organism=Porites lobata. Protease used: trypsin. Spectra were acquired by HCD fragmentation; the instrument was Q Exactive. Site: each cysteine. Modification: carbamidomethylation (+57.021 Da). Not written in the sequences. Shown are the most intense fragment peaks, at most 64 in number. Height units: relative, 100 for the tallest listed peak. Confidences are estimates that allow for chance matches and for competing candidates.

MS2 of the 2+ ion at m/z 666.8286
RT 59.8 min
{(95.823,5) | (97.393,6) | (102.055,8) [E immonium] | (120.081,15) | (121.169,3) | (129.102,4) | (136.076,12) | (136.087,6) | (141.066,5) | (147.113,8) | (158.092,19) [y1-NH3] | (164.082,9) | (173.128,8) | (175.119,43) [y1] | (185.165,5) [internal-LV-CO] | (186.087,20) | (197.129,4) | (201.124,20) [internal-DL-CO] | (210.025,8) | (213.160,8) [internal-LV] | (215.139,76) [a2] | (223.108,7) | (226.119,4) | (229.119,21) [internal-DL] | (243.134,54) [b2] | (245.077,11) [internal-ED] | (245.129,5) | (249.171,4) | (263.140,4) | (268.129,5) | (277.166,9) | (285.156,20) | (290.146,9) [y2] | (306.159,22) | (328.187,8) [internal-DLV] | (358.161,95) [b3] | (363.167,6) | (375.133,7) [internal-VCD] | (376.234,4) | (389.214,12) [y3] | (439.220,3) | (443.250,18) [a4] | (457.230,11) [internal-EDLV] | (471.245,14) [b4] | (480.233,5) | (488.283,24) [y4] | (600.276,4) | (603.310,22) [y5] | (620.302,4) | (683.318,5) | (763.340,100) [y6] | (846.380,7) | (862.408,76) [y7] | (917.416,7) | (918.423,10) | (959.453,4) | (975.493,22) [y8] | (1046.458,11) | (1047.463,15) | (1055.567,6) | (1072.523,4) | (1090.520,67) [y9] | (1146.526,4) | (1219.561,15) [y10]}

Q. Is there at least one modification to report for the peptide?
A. Nope.

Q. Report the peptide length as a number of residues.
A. 11 residues in total.

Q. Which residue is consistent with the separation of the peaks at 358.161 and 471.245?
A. A difference of 113.084 is observed; it matches leucine or isoleucine (L/I), residue mass 113.084.

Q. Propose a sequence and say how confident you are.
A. IEDLVCDVVDR - 99%

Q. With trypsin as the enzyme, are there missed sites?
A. No.